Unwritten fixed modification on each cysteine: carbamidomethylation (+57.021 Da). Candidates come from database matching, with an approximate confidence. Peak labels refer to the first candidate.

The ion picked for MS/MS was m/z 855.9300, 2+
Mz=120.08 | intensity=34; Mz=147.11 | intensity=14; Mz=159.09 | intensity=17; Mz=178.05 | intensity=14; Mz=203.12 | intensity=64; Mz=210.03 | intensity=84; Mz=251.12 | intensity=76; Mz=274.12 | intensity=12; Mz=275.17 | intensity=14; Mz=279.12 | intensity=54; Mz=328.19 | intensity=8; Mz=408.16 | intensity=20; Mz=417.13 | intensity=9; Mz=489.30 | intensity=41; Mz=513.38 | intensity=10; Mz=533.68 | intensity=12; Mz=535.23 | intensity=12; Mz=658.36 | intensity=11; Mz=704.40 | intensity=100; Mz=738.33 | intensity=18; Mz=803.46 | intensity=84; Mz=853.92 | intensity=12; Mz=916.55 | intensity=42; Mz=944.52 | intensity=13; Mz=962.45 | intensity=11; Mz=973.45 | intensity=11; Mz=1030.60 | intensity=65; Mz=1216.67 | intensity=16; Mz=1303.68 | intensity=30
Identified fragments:
| m/z | ion |
|---|---|
| 147.11 | y1 +K |
| 275.17 | y2 +Q |
| 489.30 | y4 +TL |
| 704.40 | y6 +SQ |
| 803.46 | y7 +V |
| 916.55 | y8 +L |
| 1030.60 | y9 +N |
| 1216.67 | y10 +W |
| 279.12 | b2 +FM |
| 408.16 | b3 +E |
| 251.12 | a2 |
| 274.12 | internal-SW |
| 120.08 | F immonium |
| 159.09 | W immonium |
Interpretation: FMESWNLVSQTLQK (0.99)
Chemical formula: C77H119N19O23S
Error: +0.4 ppm
Explained intensity: 65%
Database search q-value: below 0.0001
Protein: Mitochondrial import inner membrane translocase subunit tim-13 (tin-13, O45319)
Protein positions: 72-85
Protein's organism: Caenorhabditis elegans
Measured neutral mass: 1709.845 Da
Order taken from the database: F1-M2, S9-Q10, T11-L12

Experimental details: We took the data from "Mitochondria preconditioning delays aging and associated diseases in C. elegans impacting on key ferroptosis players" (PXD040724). Sample species: Caenorhabditis elegans. Experimental condition: material: whole worms; extract: tryptic digest of worm lysate. The digest was prepared with trypsin. Instrument | Q Exactive.